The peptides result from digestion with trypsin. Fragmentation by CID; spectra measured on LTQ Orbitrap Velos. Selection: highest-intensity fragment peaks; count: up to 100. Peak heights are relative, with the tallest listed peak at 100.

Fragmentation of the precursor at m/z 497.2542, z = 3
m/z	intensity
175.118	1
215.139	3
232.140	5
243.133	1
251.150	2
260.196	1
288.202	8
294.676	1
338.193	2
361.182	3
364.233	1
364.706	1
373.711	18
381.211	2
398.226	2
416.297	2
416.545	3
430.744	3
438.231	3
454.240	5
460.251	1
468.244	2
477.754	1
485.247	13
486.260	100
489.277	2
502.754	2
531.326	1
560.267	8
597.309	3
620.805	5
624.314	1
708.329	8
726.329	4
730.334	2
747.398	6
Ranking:
  ELKDEEASVKEGR, 99%
Formula: C61H104N18O25 | Calculated mass: 1488.7420 Da | Precursor error: -0.8 ppm | Explained intensity: 31% | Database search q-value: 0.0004
Fragment annotation:
| m/z | ion |
|---|---|
| 175.118 | y(1) |
| 215.139 | a(2) |
| 232.140 | y(2) |
| 243.133 | b(2) |
| 294.676 | y(5)++ |
| 338.193 | y(6)++ |
| 361.182 | y(3) |
| 364.706 | y(7)-H2O++ |
| 373.711 | y(7)++ |
| 416.545 | y(11)+++ |
| 438.231 | y(8)++ |
| 454.240 | y(12)+++ |
| 468.244 | b(4)-H2O |
| 489.277 | y(4) |
| 502.754 | y(9)++ |
| 560.267 | y(10)++ |
| 620.805 | b(11)-H2O++ |
| 624.314 | y(11)++ |
| 726.329 | b(6)-H2O |